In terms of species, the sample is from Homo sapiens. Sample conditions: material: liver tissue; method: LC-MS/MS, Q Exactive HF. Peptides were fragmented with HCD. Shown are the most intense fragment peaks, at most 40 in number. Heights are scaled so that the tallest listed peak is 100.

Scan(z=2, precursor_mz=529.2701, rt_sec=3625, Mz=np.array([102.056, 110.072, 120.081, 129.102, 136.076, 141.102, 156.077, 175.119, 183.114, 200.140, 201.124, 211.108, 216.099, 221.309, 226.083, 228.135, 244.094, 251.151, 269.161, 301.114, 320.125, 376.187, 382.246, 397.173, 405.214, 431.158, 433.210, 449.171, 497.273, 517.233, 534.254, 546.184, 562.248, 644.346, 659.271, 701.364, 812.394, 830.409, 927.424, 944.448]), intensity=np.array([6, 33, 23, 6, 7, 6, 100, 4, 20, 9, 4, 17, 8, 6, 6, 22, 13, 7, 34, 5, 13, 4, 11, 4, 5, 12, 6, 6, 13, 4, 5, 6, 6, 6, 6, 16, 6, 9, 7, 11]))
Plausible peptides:
- INEGFDLLH (secure)
Molecular formula: C48H72N12O15
Monoisotopic mass: 1056.5240 Da
Precursor error: +1.5 ppm
Explained intensity: 82%
Backbone bonds with an ion: 8 of 8
Precursor neutral mass: 1056.526 Da
Residues the ladder does not order: none
Annotation: y1 = 156.077, y2 = 269.161, y3 = 382.246, y4 = 497.273, y5 = 644.346, y6 = 701.364, y7 = 830.409, y8 = 944.448, b2 = 228.135, y2-H2O = 251.151, y7-H2O = 812.394, y8-NH3 = 927.424, b2-NH3 = 211.108, b4-NH3 = 397.173, b6-NH3 = 659.271, a2 = 200.140, internal NE-CO = 216.099, internal NE-H2O = 226.083, internal NE = 244.094, internal NEG = 301.114, internal GFD = 320.125, internal FDL = 376.187, internal GFDL = 433.210, internal EGFD = 449.171, immonium E = 102.056, immonium H = 110.072, immonium F = 120.081